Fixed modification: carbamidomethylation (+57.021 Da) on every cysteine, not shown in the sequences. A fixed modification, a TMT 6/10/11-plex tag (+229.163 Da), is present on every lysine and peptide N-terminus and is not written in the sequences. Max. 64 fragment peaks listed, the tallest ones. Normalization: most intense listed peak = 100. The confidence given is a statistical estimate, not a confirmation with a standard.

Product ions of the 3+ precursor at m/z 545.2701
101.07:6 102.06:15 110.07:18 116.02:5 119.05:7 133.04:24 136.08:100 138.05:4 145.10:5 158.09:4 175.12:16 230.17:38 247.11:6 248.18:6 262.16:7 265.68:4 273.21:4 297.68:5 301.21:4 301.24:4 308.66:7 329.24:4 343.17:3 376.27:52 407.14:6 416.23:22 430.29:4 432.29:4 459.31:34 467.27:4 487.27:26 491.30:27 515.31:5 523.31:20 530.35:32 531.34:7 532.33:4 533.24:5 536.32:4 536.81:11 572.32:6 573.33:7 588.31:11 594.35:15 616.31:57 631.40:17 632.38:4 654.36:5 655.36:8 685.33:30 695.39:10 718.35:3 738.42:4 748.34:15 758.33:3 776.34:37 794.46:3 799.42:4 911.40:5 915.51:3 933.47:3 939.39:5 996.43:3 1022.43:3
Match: ADAECYTAM[+15.9949]K
Confidence: confident, 99%
Formula: C63[13C]8H114N14[15N]2O23S2
Calculated monoisotopic mass: 1632.7893 Da
Bond coverage: 9 of 9
Source protein: ER lipid raft associated 2 (ERLIN2, A0A8V0Z236)
Residues: 261-270
Precursor neutral mass: 1632.788 Da
Fragment ions:
- 376.27: y1
- 523.31: y2
- 262.16: y2(2+)
- 594.35: y3
- 297.68: y3(2+)
- 695.39: y4
- 301.21: b1
- 416.23: b2
- 487.27: b3
- 616.31: b4
- 776.34: b5
- 459.31: y2-CH4SO
- 530.35: y3-CH4SO
- 265.68: y3-CH4SO(2+)
- 631.40: y4-CH4SO
- 794.46: y5-CH4SO
- 758.33: b5-H2O
- 273.21: a1
- 588.31: a4
- 748.34: a5
- 102.06: E immonium
- 133.04: C(cam) immonium
- 136.08: Y immonium
- 230.17: tag ion

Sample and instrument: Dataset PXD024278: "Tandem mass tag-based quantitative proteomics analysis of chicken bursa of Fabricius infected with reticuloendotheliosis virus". The biological source of the sample is Gallus gallus. The proteins had been digested by trypsin. Peptides were fragmented with HCD and the spectra were recorded on Q Exactive Plus.